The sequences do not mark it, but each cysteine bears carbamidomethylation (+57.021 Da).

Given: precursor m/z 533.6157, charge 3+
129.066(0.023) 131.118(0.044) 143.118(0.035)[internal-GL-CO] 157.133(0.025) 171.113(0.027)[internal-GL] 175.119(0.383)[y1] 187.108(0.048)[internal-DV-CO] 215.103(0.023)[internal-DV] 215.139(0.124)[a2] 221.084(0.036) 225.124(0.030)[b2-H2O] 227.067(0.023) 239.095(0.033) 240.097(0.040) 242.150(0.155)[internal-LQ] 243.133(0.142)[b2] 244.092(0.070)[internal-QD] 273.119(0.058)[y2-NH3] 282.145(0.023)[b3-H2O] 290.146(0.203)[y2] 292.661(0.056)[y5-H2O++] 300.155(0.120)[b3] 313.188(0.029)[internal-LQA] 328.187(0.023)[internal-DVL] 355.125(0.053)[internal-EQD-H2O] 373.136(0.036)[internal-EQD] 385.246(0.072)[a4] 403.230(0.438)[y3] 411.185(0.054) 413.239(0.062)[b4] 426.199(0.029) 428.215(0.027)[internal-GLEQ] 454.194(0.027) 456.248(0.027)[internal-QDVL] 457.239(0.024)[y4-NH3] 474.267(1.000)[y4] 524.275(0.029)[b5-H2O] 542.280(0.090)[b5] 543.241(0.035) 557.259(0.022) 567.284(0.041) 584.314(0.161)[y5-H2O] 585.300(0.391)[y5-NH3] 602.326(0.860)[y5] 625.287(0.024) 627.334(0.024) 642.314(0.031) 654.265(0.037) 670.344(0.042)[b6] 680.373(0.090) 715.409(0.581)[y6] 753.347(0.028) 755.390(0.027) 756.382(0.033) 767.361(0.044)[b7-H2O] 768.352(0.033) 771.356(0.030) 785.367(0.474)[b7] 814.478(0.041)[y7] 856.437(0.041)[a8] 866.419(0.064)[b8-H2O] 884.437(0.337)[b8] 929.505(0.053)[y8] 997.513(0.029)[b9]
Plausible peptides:
  LQ[+0.9840]GLEQDVLQAIDR [confident]
Mods: deamidation on Q2; Formula: C68H115N19O25; Theoretical neutral mass: 1597.8312 Da; Mass error: -3.7 ppm; Matched intensity: 89%; Backbone bonds with an ion: 12 of 13; Protein match: NCK-interacting protein with SH3 domain (NCKIPSD, Q9NZQ3); Location: 56-69

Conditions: The specimen is from Homo sapiens. The protease here was trypsin. MS2 fragmentation method: HCD.